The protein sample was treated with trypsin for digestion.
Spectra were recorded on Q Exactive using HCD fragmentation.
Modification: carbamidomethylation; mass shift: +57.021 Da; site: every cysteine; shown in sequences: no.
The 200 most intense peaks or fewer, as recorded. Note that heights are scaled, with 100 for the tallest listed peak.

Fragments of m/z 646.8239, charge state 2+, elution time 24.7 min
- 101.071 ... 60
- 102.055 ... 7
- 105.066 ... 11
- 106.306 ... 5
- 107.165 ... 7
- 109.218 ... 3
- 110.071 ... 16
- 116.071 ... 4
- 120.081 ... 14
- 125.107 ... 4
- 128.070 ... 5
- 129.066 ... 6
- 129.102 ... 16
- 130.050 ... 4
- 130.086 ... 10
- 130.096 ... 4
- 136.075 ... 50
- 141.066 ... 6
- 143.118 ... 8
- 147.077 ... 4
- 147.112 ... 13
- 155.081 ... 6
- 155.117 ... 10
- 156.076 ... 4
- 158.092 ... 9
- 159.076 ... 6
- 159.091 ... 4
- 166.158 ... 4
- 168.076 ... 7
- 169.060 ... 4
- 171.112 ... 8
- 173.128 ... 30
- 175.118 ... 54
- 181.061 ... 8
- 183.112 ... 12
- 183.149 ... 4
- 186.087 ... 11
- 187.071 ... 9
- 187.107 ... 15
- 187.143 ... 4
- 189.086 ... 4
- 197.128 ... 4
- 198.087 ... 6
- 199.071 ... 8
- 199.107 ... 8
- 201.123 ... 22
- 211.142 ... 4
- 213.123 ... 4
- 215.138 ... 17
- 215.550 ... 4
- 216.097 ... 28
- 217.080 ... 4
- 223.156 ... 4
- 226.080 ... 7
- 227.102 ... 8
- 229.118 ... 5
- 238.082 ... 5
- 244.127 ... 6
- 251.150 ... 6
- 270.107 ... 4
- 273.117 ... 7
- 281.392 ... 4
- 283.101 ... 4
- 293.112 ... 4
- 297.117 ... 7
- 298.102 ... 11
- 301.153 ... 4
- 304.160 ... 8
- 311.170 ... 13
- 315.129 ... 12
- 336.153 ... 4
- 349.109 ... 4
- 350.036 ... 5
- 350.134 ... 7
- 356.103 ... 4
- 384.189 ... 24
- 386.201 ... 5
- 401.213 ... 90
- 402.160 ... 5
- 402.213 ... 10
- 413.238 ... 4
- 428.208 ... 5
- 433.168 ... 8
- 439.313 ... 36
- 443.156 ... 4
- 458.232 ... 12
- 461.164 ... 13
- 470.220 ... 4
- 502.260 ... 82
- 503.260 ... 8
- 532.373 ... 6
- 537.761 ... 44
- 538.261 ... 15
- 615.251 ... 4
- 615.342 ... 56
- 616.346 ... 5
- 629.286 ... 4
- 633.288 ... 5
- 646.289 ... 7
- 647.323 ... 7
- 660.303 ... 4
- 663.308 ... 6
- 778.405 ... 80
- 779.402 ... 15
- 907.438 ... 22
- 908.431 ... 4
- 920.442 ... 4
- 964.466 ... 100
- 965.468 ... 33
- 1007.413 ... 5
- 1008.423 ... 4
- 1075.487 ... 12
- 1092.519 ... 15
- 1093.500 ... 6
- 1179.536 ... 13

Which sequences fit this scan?
LSQGEYITPER, almost certain, 99%

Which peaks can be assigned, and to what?
175.12: y1
304.16: y2
401.21: y3
502.26: y4
615.34: y5
778.41: y6
907.44: y7
964.47: y8
1092.52: y9
201.12: b2
386.20: b4
158.09: y1-NH3
384.19: y3-NH3
1075.49: y9-NH3
537.76: y9-H2O²⁺
183.11: b2-H2O
311.17: b3-H2O
660.30: b6-H2O
173.13: a2
159.08: int. GE-CO
169.06: int. GE-H2O
171.11: int. TP-CO
186.09: int. QG
187.07: int. GE
187.14: int. IT-CO
197.13: int. IT-H2O
198.09: int. SQ-H2O
199.11: int. TP
215.14: int. IT
216.10: int. SQ
227.10: int. PE
273.12: int. SQG
293.11: int. EY
297.12: int. QGE-H2O
315.13: int. QGE
350.13: int. GEY
402.16: int. SQGE
101.07: immonium Q
102.06: immonium E
136.08: immonium Y
402.21: y3+i
503.26: y4+i
538.26: y9-H2O²⁺+i
616.35: y5+i
779.40: y6+i
965.47: y8+i

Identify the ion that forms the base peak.
The peak at m/z 964.466 is y8: the last 8 residues (GEYITPER), charge 1+.

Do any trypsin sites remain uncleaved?
Count: 0.

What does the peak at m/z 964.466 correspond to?
m/z 964.466 is identified as y8, representing the last 8 residues (GEYITPER), charge 1+.